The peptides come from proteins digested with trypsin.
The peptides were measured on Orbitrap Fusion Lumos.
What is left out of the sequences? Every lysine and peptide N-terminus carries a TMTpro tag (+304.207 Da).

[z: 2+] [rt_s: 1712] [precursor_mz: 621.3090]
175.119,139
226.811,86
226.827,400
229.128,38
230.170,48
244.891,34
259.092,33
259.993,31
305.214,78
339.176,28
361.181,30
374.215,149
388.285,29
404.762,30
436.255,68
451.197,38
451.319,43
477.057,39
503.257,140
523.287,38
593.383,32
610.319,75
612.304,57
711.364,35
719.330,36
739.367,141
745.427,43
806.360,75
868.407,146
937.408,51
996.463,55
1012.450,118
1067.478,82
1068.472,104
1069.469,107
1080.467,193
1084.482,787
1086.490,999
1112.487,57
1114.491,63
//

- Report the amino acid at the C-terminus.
  Arginine [R].

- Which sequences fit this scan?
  {"MSSEEQAR": "99%"}

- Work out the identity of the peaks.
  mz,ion
175.119,y1
229.128,y2-NH3
305.214,intact tag
374.215,y3
436.255,b1
503.257,y4
523.287,b2
610.319,b3
612.304,precursor-H2O²⁺
711.364,a4
719.330,y6
739.367,b4
806.360,y7
868.407,b5
996.463,b6

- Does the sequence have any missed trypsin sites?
  Missed sites: 0.

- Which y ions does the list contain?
  y1, y3, y4, y6 and y7.